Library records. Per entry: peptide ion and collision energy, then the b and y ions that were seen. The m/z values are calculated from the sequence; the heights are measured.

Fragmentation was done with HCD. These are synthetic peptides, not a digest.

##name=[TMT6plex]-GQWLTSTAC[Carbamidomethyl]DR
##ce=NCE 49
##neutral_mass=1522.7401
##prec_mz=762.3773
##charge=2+
#mz Intensity Annotation
175.119 94 y_1
287.192 57 b_1
290.146 10 y_2
415.250 100 b_2
450.177 7 y_3
521.214 9 y_4
601.330 63 b_3
622.261 2 y_5
709.293 5 y_6
714.414 17 b_4
810.341 3 y_7
815.461 7 b_5
902.493 2 b_6
923.425 2 y_8
//

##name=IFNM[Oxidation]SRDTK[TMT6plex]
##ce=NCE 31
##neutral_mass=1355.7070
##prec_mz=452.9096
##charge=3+
#mz Intensity Annotation
261.160 6 b_2
374.729 2 y_4(2+)
376.276 5 y_1
418.245 9 y_5(2+)
477.323 5 y_2
491.763 9 y_6(2+)
548.785 93 y_7(2+)
592.350 3 y_3
622.319 100 y_8(2+)
//

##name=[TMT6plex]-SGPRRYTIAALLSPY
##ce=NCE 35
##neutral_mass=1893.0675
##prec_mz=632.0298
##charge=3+
#mz Intensity Annotation
182.081 7 y_1
279.134 100 y_2
366.166 12 y_3
580.841 2 b_8(2+)
616.359 6 b_9(2+)
651.878 30 b_10(2+)
708.420 46 b_11(2+)
764.962 23 b_12(2+)
808.478 20 b_13(2+)
//

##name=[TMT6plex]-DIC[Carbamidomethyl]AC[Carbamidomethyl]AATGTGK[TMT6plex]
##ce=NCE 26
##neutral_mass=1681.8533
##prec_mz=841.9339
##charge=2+
#mz Intensity Annotation
345.197 79 b_1
376.276 39 y_1
433.297 45 y_2
458.281 82 b_2
534.345 22 y_3
591.366 67 y_4
618.312 45 b_3
689.349 53 b_4
692.414 100 y_5
763.451 54 y_6
834.488 59 y_7
849.380 52 b_5
920.417 66 b_6
991.454 76 b_7
994.519 64 y_8
1065.556 53 y_9
1092.502 49 b_8
1149.523 19 b_9
1225.587 97 y_10
1250.571 24 b_10
1307.592 8 b_11
1338.671 61 y_11
//

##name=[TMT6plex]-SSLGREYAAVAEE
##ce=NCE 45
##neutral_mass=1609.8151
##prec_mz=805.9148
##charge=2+
#mz Intensity Annotation
148.060 43 y_1
277.103 8 y_2
317.202 47 b_1
348.140 5 y_3
404.234 53 b_2
430.245 40 b_6(2+)
511.777 40 b_7(2+)
517.318 65 b_3
547.296 92 b_8(2+)
574.340 42 b_4
582.814 100 b_9(2+)
632.348 28 b_10(2+)
667.867 10 b_11(2+)
730.441 3 b_5
732.388 5 b_12(2+)
859.484 7 b_6
1022.547 5 b_7
1037.490 2 y_9
1093.584 13 b_8
1164.621 15 b_9
1207.595 3 y_11
1263.689 2 b_10
1294.627 3 y_12
//

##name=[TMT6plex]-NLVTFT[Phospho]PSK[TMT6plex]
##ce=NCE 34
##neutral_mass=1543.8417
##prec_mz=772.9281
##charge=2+
#mz Intensity Annotation
344.213 32 b_1
376.276 100 y_1
457.297 38 b_2
463.308 14 y_2
556.366 40 b_3
560.361 85 y_3
657.413 20 b_4
1201.643 26 y_8
//